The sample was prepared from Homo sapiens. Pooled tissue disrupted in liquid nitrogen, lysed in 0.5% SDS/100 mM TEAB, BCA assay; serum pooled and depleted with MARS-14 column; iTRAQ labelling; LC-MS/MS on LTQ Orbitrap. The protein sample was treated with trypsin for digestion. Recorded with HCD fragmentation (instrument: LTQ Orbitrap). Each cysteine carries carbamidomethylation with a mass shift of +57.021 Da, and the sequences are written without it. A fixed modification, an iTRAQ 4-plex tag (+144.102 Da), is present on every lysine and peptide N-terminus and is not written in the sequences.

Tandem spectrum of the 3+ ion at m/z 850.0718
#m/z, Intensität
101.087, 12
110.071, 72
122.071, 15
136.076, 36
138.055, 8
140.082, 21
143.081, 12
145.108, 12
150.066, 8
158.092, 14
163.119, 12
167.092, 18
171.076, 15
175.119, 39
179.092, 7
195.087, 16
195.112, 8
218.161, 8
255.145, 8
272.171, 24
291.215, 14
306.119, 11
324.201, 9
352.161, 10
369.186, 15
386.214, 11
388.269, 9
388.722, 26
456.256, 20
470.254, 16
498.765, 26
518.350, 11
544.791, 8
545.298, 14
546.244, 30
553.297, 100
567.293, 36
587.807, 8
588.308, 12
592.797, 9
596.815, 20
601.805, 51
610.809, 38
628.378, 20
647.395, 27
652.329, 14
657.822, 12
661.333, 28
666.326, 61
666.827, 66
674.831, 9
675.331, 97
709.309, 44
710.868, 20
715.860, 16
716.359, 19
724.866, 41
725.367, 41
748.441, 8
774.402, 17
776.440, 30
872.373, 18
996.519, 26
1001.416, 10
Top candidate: TKEEYGHSEVVEYYCNPR (confidence 99%)
Calculated mass: 2547.1944 Da; Error: -0.3 ppm; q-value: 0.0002; Stretches of unproven order: T1-K2
Fragment annotation: immonium H = 110.071; immonium Y = 136.076; tag ion = 145.108; y1-17 = 158.092; internal-GH-28 = 167.092; y1 = 175.119; internal-GH = 195.087; a1 = 218.161; y2-17 = 255.145; y2 = 272.171; b3^2 = 324.201; y3-17 = 369.186; y3 = 386.214; b4^2 = 388.722; b5^2 = 470.254; b6^2 = 498.765; b2 = 518.350; y4 = 546.244; b7^2 = 567.293; b8-18^2 = 601.805; b8^2 = 610.809; b3 = 647.395; b9-18^2 = 666.326; b9-18^2 iso1 = 666.827; b9^2 = 675.331; y5 = 709.309; b10-18^2 = 715.860; b10-17^2 = 716.359; b10^2 = 724.866; b10^2 iso1 = 725.367; a4 = 748.441; b11^2 = 774.402; b4 = 776.440; y6 = 872.373; b6 = 996.519; y7 = 1001.416